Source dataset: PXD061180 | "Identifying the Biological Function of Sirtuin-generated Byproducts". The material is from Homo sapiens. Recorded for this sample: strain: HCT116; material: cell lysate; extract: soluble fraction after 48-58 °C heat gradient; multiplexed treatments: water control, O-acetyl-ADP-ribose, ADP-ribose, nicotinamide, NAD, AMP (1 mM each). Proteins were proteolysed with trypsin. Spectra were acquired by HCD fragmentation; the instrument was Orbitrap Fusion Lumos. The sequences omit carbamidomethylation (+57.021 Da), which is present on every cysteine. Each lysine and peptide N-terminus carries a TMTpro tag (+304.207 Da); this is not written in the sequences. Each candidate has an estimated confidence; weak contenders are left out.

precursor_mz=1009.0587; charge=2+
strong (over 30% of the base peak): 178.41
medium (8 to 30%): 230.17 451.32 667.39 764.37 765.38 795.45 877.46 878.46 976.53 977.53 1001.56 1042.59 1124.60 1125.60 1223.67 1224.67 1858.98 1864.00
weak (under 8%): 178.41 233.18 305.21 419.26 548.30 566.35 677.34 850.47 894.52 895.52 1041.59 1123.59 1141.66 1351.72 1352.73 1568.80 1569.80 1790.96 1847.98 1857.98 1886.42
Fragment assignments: 451.32: y1 | 877.46: b5 | 976.53: b6 | 667.39: y3 | 764.37: b4 | 795.45: y4 | 566.35: y2 | 677.34: b3 | 305.21: cleaved tag | 1123.59: b7 | 548.30: b2 | 1041.59: y6 | 419.26: b1 | 894.52: y5
Proposed sequence: NEESLVFVQTDK (high)
Modifications: only the fixed ones
Formula: C77[13C]14H147N17[15N]4O29
Calculated monoisotopic mass: 2016.1025 Da
Error: +0.2 ppm
Share of listed intensity explained: 26%
Cleavages seen: 11 of 11
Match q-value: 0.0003
Protein match: Alpha-2-macroglobulin (A2M, Q7SIH1)
Location: 124-135
Measured neutral mass: 2016.103 Da
Order taken from the database: none